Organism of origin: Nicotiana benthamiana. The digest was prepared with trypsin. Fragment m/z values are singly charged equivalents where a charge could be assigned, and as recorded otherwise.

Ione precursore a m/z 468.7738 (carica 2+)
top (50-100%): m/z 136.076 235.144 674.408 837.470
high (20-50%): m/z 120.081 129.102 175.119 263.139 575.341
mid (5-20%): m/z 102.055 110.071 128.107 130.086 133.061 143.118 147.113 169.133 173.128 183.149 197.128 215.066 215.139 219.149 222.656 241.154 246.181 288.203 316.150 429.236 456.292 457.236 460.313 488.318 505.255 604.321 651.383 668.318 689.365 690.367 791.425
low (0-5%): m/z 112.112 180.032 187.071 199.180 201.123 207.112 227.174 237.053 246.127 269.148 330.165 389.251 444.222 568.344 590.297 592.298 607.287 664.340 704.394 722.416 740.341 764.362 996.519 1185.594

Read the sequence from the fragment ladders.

The neutral mass is 935.533 Da for the 2+ precursor at m/z 468.7738.

Series: y; read from: C-terminus; start: water plus a proton (19.018):
y1 147.113: +128.095 = K
y2 246.181: +99.068 = V
y4 460.313: +214.132 = a gap that may be L/I + T (this step gives no order)
y5 575.341: +115.028 = D
y6 674.408: +99.067 = V
y7 837.470: +163.062 = Y
MH+ exceeds the last y ion by 99.07, corresponding to V

Together the steps give VYVD<214.132>VK, with each open stretch written as its mass.

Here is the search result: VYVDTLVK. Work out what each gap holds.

214.132 Da is TL, whose residues add up to 214.132.
The whole peptide comes to 935.533 Da, against 935.533 measured.

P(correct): 99%
Fragment ions:
y1	147.11
y2	246.18
y4	460.31
y5	575.34
y6	674.41
y7	837.47
b2	263.14
y1-H2O	129.10
y1-NH3	130.09
a2	235.14
internal-TL-H2O	197.13
internal-TL	215.14
internal-VDT	316.15
internal-DTL	330.17
internal-VDTL	429.24
imm Y	136.08